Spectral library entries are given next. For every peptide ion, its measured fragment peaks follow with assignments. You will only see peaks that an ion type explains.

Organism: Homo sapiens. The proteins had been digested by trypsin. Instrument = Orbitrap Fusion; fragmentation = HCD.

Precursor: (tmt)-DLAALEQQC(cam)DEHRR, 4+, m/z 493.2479
158.092 : 31.8% y1-NH3
175.119 : 100.0% y1
230.169 : 97.9% cleaved tag
299.165 : 18.9% y4++
345.196 : 57.8% b1
430.286 : 24.6% a2
458.279 : 52.4% b2
529.316 : 85.0% b3
556.240 : 26.6% y8-NH3++
564.749 : 12.5% y8++
600.354 : 90.1% b4
629.269 : 36.4% y9++
713.438 : 20.5% b5
Chance of being right: 99%

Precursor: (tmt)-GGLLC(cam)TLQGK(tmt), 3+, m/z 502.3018
133.043 : 21.8% imm. C(cam)
230.169 : 21.2% cleaved tag
344.213 : 9.9% b2
376.275 : 19.1% y1
429.301 : 21.3% a3
433.296 : 76.6% y2
457.296 : 100.0% b3
542.383 : 9.4% a4
543.339 : 7.1% y3-H2O
544.328 : 25.3% y3-NH3
561.353 : 57.8% y3
570.379 : 48.3% b4
674.435 : 9.1% y4
702.412 : 11.7% a5
730.407 : 22.1% b5
813.445 : 14.2% b6-H2O
Chance of being right: 99%

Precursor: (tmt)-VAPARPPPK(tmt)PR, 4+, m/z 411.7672
175.119 : 30.3% y1
230.170 : 100.0% cleaved tag
255.145 : 14.4% y2-NH3
272.170 : 9.7% y2
301.245 : 10.7% a1
329.238 : 18.2% b1
362.736 : 43.2% b5++
363.744 : 18.3% y4++
400.275 : 65.9% b2
458.299 : 32.9% b9+++
460.797 : 57.2% y6++
565.850 : 9.9% y8-NH3++
568.365 : 16.4% b4
658.410 : 16.4% y10++
707.439 : 10.4% b5-NH3
726.478 : 10.0% y4
823.532 : 9.3% y5
Chance of being right: 99%

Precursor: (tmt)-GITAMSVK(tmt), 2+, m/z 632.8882
230.170 : 100.0% cleaved tag
287.191 : 32.3% b1
372.282 : 32.2% a2
376.275 : 55.2% y1
400.275 : 28.0% b2
475.343 : 15.5% y2
501.322 : 24.3% b3
544.362 : 10.4% y3-H2O
562.378 : 23.3% y3
572.358 : 23.2% b4
693.414 : 22.7% y4
703.397 : 29.3% b5
764.456 : 17.5% y5
790.432 : 30.7% b6
861.502 : 6.8% a7
865.507 : 18.3% y6
871.488 : 10.4% b7-H2O
889.500 : 6.8% b7
Chance of being right: 99%

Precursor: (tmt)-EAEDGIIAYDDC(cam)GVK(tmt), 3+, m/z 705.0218
133.043 : 8.8% imm. C(cam)
136.075 : 67.7% imm. Y
207.112 : 17.6% int AY-CO
218.059 : 3.8% int C(cam)G
230.169 : 38.8% cleaved tag
235.108 : 5.0% int AY
251.102 : 4.5% int YD-CO
279.098 : 8.5% int YD
359.209 : 8.3% b1
376.275 : 90.9% y1
394.124 : 5.6% int YDD
430.249 : 6.6% b2
475.343 : 20.3% y2
532.363 : 48.5% y3
559.292 : 19.4% b3
674.316 : 38.9% b4
692.395 : 23.1% y4
731.339 : 74.9% b5
807.420 : 19.3% y5
816.427 : 33.2% a6
844.423 : 100.0% b6
904.436 : 4.0% y6-H2O
922.448 : 21.6% y6
929.509 : 6.3% a7
957.506 : 25.7% b7
1028.546 : 19.2% b8
1085.510 : 10.6% y7
1156.549 : 7.4% y8
Chance of being right: 99%

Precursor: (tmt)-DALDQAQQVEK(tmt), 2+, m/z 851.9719
230.169 : 83.7% cleaved tag
345.196 : 50.8% b1
376.275 : 52.7% y1
388.239 : 20.1% a2
416.233 : 45.0% b2
501.320 : 9.5% a3
505.316 : 41.6% y2
529.317 : 25.8% b3
604.385 : 27.7% y3
644.343 : 100.0% b4
732.444 : 26.1% y4
744.409 : 8.8% a5
772.402 : 44.6% b5
842.958 : 9.9% precursor-H2O++
860.498 : 18.3% y5
931.540 : 23.1% y6
971.498 : 32.5% b7
1042.573 : 12.2% y7-NH3
1059.600 : 26.9% y7
1099.552 : 29.7% b8
1174.630 : 13.6% y8
1198.625 : 14.6% b9
1287.715 : 9.4% y9
1327.657 : 10.9% b10
1358.744 : 9.8% y10
Chance of being right: 99%